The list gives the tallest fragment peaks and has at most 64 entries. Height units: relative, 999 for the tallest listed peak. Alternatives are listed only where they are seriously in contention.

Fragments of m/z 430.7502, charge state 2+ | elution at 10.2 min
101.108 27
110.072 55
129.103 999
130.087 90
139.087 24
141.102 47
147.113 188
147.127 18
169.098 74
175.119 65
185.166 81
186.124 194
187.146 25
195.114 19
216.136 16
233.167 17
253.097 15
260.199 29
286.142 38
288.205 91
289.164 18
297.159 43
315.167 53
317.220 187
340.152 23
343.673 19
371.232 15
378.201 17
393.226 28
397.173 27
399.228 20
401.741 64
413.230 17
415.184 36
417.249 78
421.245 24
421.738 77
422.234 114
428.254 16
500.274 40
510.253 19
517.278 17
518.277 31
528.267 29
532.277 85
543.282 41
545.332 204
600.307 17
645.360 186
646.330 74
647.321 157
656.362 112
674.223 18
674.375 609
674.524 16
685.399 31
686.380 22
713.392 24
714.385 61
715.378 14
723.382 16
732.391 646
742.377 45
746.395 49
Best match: KSLDEIR - firm
Molecular formula: C36H65N11O13 | Calculated mass: 859.4763 Da | Backbone bonds with an ion: 6 of 6 | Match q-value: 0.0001 | Observed mass: 859.486 Da
Assigned peaks: a1 101.108, y1 175.119, b2 216.136, y2 288.205, y3 417.249, precursor-H2O++ 421.738, precursor-NH3++ 422.234, y4 532.277, y5 645.360, b6 686.380, y6-H2O 714.385, y6 732.391

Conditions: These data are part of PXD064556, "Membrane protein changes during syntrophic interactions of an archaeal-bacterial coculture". Species in the dataset: Nitratidesulfovibrio vulgaris str. Hildenborough and Methanococcus maripaludis S2. Conditions of this sample: material: whole cells; medium: CCMA medium, anaerobic, 37 °C; time: stationary phase. Peptides were produced with trypsin as the protease. Acquired on Orbitrap Exploris 480 with HCD.